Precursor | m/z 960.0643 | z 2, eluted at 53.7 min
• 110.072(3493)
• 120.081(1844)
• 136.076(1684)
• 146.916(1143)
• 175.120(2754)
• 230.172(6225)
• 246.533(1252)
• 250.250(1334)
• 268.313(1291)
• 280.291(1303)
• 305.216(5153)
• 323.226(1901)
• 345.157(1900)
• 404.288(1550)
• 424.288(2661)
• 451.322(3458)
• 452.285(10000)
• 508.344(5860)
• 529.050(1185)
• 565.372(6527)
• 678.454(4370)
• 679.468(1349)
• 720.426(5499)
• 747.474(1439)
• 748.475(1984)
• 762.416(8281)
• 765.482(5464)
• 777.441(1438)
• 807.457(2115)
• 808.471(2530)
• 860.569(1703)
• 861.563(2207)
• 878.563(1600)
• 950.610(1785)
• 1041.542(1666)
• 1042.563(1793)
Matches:
* (+304.21)-FILSIAYSPDGK(+304.21) - confident, 99%
Modifications: a TMTpro tag on the N-terminus and a TMTpro tag on K12
Theoretical neutral mass: 1918.1061 Da
Error: +4.1 ppm
Intensity explained: 55%
Protein's organism: Mus musculus
Residues whose order the peaks leave open: A6-Y7, P9-D10
Assigned peaks: 452.285 b1, 565.372 b2, 508.344 y2, 720.426 y4, 765.482 b4, 305.216 intact tag, 678.454 b3, 451.322 y1, 424.288 a1, 807.457 y5, 120.081 immonium F, 860.569 b5-H2O, 136.076 immonium Y, 878.563 b5, 747.474 b4-H2O

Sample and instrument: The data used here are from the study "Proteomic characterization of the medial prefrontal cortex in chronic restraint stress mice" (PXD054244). Derived from Mus musculus. Experimental condition: material: medial prefrontal cortex. For digestion, trypsin was used. Spectra from Orbitrap Fusion Lumos.